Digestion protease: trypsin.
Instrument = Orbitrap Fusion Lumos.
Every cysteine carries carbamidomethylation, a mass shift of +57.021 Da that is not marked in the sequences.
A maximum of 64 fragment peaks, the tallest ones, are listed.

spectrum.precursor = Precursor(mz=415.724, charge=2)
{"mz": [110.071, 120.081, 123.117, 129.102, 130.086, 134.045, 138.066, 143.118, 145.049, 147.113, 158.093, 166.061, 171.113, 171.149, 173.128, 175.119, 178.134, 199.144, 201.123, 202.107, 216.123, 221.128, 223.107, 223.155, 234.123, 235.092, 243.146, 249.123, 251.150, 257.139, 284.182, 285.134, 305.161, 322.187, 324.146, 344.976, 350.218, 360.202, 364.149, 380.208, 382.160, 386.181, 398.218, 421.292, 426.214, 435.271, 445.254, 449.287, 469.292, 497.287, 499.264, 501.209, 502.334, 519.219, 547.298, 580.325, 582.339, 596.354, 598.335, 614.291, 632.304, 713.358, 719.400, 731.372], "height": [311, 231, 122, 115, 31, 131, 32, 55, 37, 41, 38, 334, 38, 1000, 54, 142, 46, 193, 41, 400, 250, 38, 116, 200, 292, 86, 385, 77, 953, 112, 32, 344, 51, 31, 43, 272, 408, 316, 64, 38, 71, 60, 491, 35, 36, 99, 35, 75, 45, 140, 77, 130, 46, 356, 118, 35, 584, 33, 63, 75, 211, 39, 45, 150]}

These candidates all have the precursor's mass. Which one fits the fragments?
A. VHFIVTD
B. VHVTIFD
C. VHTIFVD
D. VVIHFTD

D, sequence VVIHFTD. A count of matched b and y ions gives 5 for A, 2 for B, 3 for C and 9 for D.

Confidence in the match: 99%
Annotated peaks: 110.071 immonium H, 120.081 immonium F, 134.045 y1, 171.149 a2, 199.144 b2, 235.092 y2, 350.218 internal-VIH, 364.149 y3-H2O, 382.160 y3, 386.181 internal-HFT, 398.218 internal-IHF, 421.292 a4, 449.287 b4, 497.287 internal-VIHF, 499.264 internal-IHFT, 501.209 y4-H2O, 519.219 y4, 596.354 b5, 614.291 y5-H2O, 632.304 y5, 713.358 y6-H2O, 731.372 y6